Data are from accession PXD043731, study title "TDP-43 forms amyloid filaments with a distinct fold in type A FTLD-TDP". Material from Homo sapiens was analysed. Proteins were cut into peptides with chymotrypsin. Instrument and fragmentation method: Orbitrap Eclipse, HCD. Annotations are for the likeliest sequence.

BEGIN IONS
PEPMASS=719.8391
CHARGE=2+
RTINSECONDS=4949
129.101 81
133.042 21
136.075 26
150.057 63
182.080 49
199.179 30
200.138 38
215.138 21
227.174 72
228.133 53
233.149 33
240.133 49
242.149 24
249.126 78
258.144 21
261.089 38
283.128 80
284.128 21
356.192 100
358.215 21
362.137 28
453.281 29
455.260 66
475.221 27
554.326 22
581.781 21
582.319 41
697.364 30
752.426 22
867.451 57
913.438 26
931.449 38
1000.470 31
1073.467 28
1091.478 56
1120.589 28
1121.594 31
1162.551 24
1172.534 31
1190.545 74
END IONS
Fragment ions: y(1) = 150.057, y(2) = 249.126, b(2) = 258.144, b(8) = 931.449, b(9) = 1091.478, b(10) = 1190.545, b(2)-H2O = 240.133, b(6)-H2O = 697.364, b(8)-H2O = 913.438, b(9)-H2O = 1073.467, b(10)-H2O = 1172.534, a(10) = 1162.551, imm C(cam) = 133.042
Peptide candidates:
* EKWGTLTDC[Carbamidomethyl]VVM (prob. 0.90)
Theoretical neutral mass: 1437.6632 Da
Error: +0.3 ppm
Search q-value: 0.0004
Protein: Heterogeneous nuclear ribonucleoprotein A3 (HNRNPA3, P51991)
Termini: one end was not made by the enzyme